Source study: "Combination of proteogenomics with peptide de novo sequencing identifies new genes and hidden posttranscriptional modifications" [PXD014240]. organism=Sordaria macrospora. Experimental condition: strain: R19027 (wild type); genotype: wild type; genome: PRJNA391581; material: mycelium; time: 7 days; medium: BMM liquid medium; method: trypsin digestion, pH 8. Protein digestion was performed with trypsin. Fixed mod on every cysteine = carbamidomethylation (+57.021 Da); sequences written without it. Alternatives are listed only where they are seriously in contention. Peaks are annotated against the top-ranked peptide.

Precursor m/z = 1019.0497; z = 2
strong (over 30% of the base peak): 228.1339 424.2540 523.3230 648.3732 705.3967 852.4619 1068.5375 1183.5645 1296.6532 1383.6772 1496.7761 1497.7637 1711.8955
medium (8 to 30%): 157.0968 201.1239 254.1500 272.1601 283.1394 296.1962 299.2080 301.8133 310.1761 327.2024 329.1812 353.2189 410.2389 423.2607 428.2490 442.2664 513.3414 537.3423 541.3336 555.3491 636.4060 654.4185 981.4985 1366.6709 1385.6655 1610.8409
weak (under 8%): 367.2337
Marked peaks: 310.18 -> y2; 423.26 -> y3; 648.37 -> y5; 705.40 -> y6; 852.46 -> y7; 981.50 -> y8; 1068.54 -> y9; 1183.56 -> y10; 1296.65 -> y11; 1383.68 -> y12; 1496.78 -> y13; 157.10 -> b2; 228.13 -> b3; 327.20 -> b4; 428.25 -> b5; 541.33 -> b6; 654.42 -> b7; 410.24 -> b5-H2O; 523.32 -> b6-H2O; 636.41 -> b7-H2O; 299.21 -> a4; 513.34 -> a6; 201.12 -> VT internal; 254.15 -> AVT-H2O internal; 272.16 -> AVT internal; 283.14 -> GPQ internal
Best hit: GVAVTLISLDSEFGPQLYK
Assignment confidence: 99%
Modifications: none
Formula: C94H149N21O29
Calculated monoisotopic mass: 2036.0830 Da
Share of listed intensity explained: 68%
Cleavages seen: 15 of 18
Organism: Sordaria macrospora
Neutral mass: 2036.085 Da